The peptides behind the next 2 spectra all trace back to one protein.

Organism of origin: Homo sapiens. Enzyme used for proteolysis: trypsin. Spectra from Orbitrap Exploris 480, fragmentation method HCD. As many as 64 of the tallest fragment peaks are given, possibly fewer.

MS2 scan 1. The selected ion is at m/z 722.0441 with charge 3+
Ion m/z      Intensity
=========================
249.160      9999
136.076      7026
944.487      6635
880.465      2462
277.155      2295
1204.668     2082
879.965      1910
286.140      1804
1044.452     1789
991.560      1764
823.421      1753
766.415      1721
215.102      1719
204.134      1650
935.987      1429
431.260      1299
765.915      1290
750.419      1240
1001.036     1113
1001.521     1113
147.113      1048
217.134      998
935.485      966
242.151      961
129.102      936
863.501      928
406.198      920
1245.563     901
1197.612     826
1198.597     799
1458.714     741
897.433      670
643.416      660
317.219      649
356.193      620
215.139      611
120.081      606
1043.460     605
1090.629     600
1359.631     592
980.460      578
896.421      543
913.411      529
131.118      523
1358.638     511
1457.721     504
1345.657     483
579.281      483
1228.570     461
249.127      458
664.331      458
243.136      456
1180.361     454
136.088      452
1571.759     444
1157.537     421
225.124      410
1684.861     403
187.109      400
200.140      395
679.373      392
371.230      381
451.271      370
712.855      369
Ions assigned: y1 +K 147.11 | y2 +G 204.13 | y3 +L 317.22 | y4 +N 431.26 | y6 +LV 643.42 | y14^2 765.92 | y15^2 +D 823.42 | y16^2 +L 879.97 | y17^2 +E 944.49 | y18^2 +I 1001.04 | b2 +YI 277.16 | b3 +E 406.20 | y1-H2O 129.10 | y2-NH3 187.11 | y17-H2O^2 935.49 | a2 249.16 | int LT 215.14 | int IE-H2O 225.12 | int IE 243.14 | int LDG 286.14 | Y immonium 136.08 | y14^2+i 766.42 | y16^2+i 880.47 | y17-H2O^2+i 935.99
Candidates:
1) YIELDGDRLTTEDLVNLGK (0.99)

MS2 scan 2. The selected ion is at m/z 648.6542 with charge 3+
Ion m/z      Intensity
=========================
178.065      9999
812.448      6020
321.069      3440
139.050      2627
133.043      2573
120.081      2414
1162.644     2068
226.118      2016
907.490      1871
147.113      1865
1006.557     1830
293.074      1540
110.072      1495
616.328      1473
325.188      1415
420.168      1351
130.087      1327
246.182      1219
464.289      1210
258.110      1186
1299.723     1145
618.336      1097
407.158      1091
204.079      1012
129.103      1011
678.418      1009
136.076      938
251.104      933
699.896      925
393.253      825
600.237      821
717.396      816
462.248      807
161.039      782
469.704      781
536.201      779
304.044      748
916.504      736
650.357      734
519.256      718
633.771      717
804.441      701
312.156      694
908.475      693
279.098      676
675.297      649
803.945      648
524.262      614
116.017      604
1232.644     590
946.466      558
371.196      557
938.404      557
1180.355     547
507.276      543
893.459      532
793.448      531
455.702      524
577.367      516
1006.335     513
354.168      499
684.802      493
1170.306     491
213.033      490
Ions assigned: y1 +K 147.11 | y2 +V 246.18 | y3 +F 393.25 | y4 +A 464.29 | y5 +I 577.37 | y6 +T 678.42 | y7 +D 793.45 | y8 +N 907.49 | y9 +V 1006.56 | y11 +GV 1162.64 | y12 +H 1299.72 | y12^2 650.36 | y13^2 +V 699.90 | y15^2 +PQ 812.45 | b2 +C(+57.02)C(+57.02) 321.07 | b7^2 420.17 | b8 +V 938.40 | b8^2 469.70 | b11^2 +VND 633.77 | y1-H2O 129.10 | y1-NH3 130.09 | y15-NH3^2 803.95 | b12-H2O^2 675.30 | a1 133.04 | a2 293.07 | int PQ 226.12 | int PQV 325.19 | int PQVH 462.25 | int PQVHGV 618.34 | H immonium 110.07 | F immonium 120.08 | y15-NH3^2+i 804.44
Candidates:
1) C(+57.02)C(+57.02)PQVHGVVNDTIAFVK (0.99)

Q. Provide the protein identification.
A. Histidine ammonia-lyase (HAL, P42357).

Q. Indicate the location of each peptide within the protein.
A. YIELDGDRLTTEDLVNLGK (113-131), CCPQVHGVVNDTIAFVK (399-415).

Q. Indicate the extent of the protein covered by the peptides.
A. 36 of the 657 residues, or 5%.